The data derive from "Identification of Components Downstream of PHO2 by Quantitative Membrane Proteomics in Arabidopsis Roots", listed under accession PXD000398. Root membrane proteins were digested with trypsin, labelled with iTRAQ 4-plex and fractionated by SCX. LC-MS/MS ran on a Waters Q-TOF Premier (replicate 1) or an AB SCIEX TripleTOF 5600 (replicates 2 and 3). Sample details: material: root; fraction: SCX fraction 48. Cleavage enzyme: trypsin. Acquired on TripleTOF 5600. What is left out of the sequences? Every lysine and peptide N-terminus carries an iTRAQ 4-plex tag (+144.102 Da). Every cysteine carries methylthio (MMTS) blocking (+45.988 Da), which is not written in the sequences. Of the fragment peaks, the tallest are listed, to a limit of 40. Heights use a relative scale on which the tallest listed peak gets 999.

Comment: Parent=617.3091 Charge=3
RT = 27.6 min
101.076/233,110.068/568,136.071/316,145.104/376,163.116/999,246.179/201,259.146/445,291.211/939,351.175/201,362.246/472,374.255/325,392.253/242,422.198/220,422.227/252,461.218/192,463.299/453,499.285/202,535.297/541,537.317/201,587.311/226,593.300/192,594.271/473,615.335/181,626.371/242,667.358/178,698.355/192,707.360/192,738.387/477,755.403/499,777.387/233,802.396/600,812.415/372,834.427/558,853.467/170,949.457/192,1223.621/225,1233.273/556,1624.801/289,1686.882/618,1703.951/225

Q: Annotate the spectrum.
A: 291.211 (y1 +K), 802.396 (y5), 259.146 (b1 +N), 535.297 (b3 +YI), 698.355 (b4 +Y), 812.415 (b6 +GG), 949.457 (b7 +H), 738.387 (y5-CH4SO), 110.068 (imm. H)

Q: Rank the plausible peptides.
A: NYIYGGHVSNYM(+15.99)K, confident, 99%

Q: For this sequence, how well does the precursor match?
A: The m/z calculates to 617.3097, so the error is -1.0 ppm.

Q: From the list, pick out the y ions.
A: y1 and y5.

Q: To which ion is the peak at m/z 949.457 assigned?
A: At m/z 949.457 the ion is b7, which denotes the first 7 residues (NYIYGGH), charge 1+.